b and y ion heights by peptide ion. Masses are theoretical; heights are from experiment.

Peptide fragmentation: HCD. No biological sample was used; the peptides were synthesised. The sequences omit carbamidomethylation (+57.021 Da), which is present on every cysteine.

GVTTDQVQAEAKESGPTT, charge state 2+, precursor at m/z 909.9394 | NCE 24
```
120.066, 0.8 y(1)
157.097, 11.2 b(2)
221.113, 3.5 y(2)
258.145, 18.7 b(3)
318.166, 64.3 y(3)
359.193, 7.3 b(4)
375.187, 42.5 y(4)
462.219, 24.4 y(5)
474.219, 21.9 b(5)
559.770, 1.0 y(11)(2+)
591.262, 13.8 y(6)
602.278, 34.6 b(6)
609.304, 1.2 y(12)(2+)
673.333, 22.3 y(13)(2+)
679.333, 0.8 b(13)(2+)
701.346, 67.8 b(7)
719.357, 50.7 y(7)
722.849, 2.0 b(14)(2+)
730.847, 1.9 y(14)(2+)
751.360, 2.4 b(15)(2+)
781.371, 12.2 y(15)(2+)
790.394, 65.6 y(8)
799.886, 4.4 b(16)(2+)
829.405, 25.0 b(8)
831.894, 26.6 y(16)(2+)
850.410, 23.4 b(17)(2+)
881.429, 0.9 y(17)(2+)
900.442, 23.2 b(9)
919.437, 59.1 y(9)
990.474, 86.1 y(10)
1029.485, 17.4 b(10)
1100.522, 28.4 b(11)
1118.532, 100.0 y(11)
1217.601, 44.2 y(12)
1228.617, 4.8 b(12)
1345.659, 17.9 y(13)
1357.659, 15.2 b(13)
1444.691, 21.2 b(14)
1460.686, 13.7 y(14)
1501.713, 19.1 b(15)
1561.734, 5.2 y(15)
1662.782, 2.3 y(16)
```

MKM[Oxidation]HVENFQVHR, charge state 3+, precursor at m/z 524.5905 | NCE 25
```
175.119, 44.3 y(1)
260.143, 28.1 b(2)
312.178, 39.8 y(2)
343.690, 21.4 y(5)(2+)
386.678, 25.0 b(6)(2+)
400.712, 26.5 y(6)(2+)
407.178, 11.9 b(3)
411.246, 84.0 y(3)
443.699, 29.6 b(7)(2+)
465.233, 18.6 y(7)(2+)
514.767, 48.9 y(8)(2+)
517.233, 44.8 b(8)(2+)
539.305, 72.2 y(4)
544.237, 31.3 b(4)
581.263, 49.0 b(9)(2+)
583.297, 38.9 y(9)(2+)
630.797, 11.0 b(10)(2+)
643.305, 14.6 b(5)
656.814, 100.0 y(10)(2+)
686.373, 30.1 y(5)
699.326, 24.1 b(11)(2+)
720.862, 63.4 y(11)(2+)
800.416, 27.2 y(6)
886.391, 11.5 b(7)
929.459, 24.3 y(7)
1033.459, 8.8 b(8)
```

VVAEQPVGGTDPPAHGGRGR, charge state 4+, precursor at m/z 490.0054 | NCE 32
```
175.119, 0.3 y(1)
199.144, 5.8 b(2)
232.140, 0.3 y(2)
269.816, 0.3 y(8)(3+)
270.181, 1.9 b(3)
302.167, 3.7 y(9)(3+)
320.175, 0.5 y(6)(2+)
340.509, 0.1 y(10)(3+)
355.694, 0.7 y(7)(2+)
399.224, 2.3 b(4)
404.220, 6.4 y(8)(2+)
412.206, 0.2 y(13)(3+)
445.229, 0.7 y(14)(3+)
452.747, 100.0 y(9)(2+)
477.580, 2.1 y(15)(3+)
502.284, 0.6 y(5)
510.260, 1.9 y(10)(2+)
527.282, 8.7 b(5)
560.784, 0.6 y(11)(2+)
589.295, 1.8 y(12)(2+)
617.805, 18.2 y(13)(2+)
624.335, 2.0 b(6)
639.343, 0.3 y(6)
667.340, 1.4 y(14)(2+)
710.380, 0.3 y(7)
715.866, 3.8 y(15)(2+)
723.404, 0.3 b(7)
779.895, 0.2 y(16)(2+)
807.433, 0.4 y(8)
904.486, 1.7 y(9)
```

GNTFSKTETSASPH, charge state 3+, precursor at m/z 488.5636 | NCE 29
```
156.077, 53.6 y(1)
170.584, 0.5 y(3)(2+)
172.072, 59.3 b(2)
206.103, 1.8 y(4)(2+)
249.619, 8.9 y(5)(2+)
253.130, 100.0 y(2)
273.119, 23.8 b(3)
300.143, 10.1 y(6)(2+)
340.162, 29.2 y(3)
364.664, 0.5 y(7)(2+)
411.199, 36.3 y(4)
415.188, 4.4 y(8)(2+)
420.188, 3.8 b(4)
479.235, 22.0 y(9)(2+)
498.231, 59.2 y(5)
507.220, 0.9 b(5)
522.751, 73.7 y(10)(2+)
527.246, 1.0 b(10)(2+)
596.286, 60.2 y(11)(2+)
599.278, 41.4 y(6)
635.315, 0.8 b(6)
646.810, 47.0 y(12)(2+)
728.321, 11.5 y(7)
736.362, 1.6 b(7)
829.369, 24.9 y(8)
865.405, 3.7 b(8)
957.464, 1.9 y(9)
966.453, 1.1 b(9)
1044.496, 4.8 y(10)
```

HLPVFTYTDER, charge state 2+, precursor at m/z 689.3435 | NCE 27
```
175.119, 1.2 y(1)
251.150, 83.6 b(2)
304.162, 10.0 y(2)
419.188, 0.3 y(3)
447.271, 1.0 b(4)
520.236, 0.4 y(4)
564.272, 5.6 y(9)(2+)
594.340, 0.5 b(5)
620.814, 3.3 y(10)(2+)
683.299, 1.0 y(5)
695.388, 0.2 b(6)
784.347, 1.9 y(6)
858.451, 0.2 b(7)
931.416, 4.3 y(7)
1030.484, 1.6 y(8)
1074.526, 2.9 b(9)
1127.537, 100.0 y(9)
1203.568, 0.2 b(10)
1240.621, 2.2 y(10)
```

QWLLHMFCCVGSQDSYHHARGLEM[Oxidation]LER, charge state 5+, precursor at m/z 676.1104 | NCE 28
```
175.119, 25.5 y(1)
304.162, 2.8 y(2)
315.145, 6.4 b(2)
428.229, 2.9 b(3)
455.567, 8.9 y(11)(3+)
478.744, 2.7 b(7)(2+)
510.269, 3.9 y(8)(2+)
538.932, 21.3 y(13)(3+)
545.787, 13.9 y(9)(2+)
558.760, 5.1 b(8)(2+)
564.281, 5.1 y(4)
577.274, 10.6 y(14)(3+)
614.317, 46.4 y(10)(2+)
619.960, 9.5 y(15)(3+)
648.971, 18.0 y(16)(3+)
667.978, 100.0 y(17)(3+)
678.372, 5.2 b(5)
682.846, 33.3 y(11)(2+)
693.324, 2.6 y(5)
701.001, 25.6 y(18)(3+)
754.344, 14.6 y(19)(3+)
764.378, 20.6 y(12)(2+)
807.688, 10.2 y(20)(3+)
807.894, 27.8 y(13)(2+)
809.413, 7.6 b(6)
856.711, 4.1 y(21)(3+)
857.712, 3.0 b(21)(3+)
863.429, 5.0 y(7)
865.407, 36.5 y(14)(2+)
929.437, 13.3 y(15)(2+)
956.481, 4.7 b(7)
972.953, 7.4 y(16)(2+)
1001.463, 43.2 y(17)(2+)
1050.998, 6.7 y(18)(2+)
1131.013, 4.9 y(19)(2+)
```

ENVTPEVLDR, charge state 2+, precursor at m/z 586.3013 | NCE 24
```
175.119, 2.1 y(1)
244.093, 20.3 b(2)
290.146, 1.8 y(2)
316.174, 0.2 y(5)(2+)
343.161, 13.9 b(3)
364.701, 20.1 y(6)(2+)
403.230, 5.2 y(3)
415.224, 10.5 y(7)(2+)
444.209, 12.4 b(4)
464.759, 0.3 y(8)(2+)
502.298, 3.2 y(4)
521.780, 0.6 y(9)(2+)
541.262, 0.1 b(5)
631.341, 2.0 y(5)
670.304, 0.2 b(6)
728.394, 100.0 y(6)
769.373, 0.3 b(7)
829.441, 32.4 y(7)
928.510, 10.9 y(8)
1042.553, 0.2 y(9)
```

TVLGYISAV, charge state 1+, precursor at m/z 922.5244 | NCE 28
```
189.123, 5.9 y(2)
201.123, 27.2 b(2)
276.155, 14.0 y(3)
314.207, 15.7 b(3)
371.229, 46.0 b(4)
389.239, 11.5 y(4)
534.292, 100.0 b(5)
552.303, 4.8 y(5)
609.324, 3.6 y(6)
647.376, 30.8 b(6)
722.408, 13.9 y(7)
734.408, 13.9 b(7)
805.445, 7.4 b(8)
```